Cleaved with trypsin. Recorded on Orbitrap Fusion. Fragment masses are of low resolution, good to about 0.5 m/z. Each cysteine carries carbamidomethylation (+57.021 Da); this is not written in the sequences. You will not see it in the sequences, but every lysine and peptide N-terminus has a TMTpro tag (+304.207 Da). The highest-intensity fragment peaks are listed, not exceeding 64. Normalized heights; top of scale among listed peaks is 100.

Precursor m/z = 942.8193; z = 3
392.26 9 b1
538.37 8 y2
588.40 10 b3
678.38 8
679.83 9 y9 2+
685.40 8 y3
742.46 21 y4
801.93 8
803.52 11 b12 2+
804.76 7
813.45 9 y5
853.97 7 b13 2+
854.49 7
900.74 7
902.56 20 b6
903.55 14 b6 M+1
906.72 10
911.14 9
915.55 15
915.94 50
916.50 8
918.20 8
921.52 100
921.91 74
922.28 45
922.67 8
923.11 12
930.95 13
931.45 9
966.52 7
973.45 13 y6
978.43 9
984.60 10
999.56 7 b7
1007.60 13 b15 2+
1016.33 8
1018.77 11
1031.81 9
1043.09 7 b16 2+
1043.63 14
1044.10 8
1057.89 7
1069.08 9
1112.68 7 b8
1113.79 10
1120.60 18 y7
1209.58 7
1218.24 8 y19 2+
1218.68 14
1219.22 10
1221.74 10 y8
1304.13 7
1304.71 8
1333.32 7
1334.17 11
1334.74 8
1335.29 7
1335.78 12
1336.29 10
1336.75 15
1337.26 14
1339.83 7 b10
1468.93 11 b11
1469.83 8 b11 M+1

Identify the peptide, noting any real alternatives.
  SPVGEQPILNEHTFCAGM(+15.99)SK, 0.99

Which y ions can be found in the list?
y2, y3, y4, y5, y6, y7, y8, y9 and y19.

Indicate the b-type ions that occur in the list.
b1, b3, b6, b7, b8, b10, b11, b12, b13, b15 and b16.

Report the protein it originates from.
Peptidase S1 domain-containing protein (EGK_12957, G7NQN4), residues 307 to 326 (not unique: other genes encoding it, 3).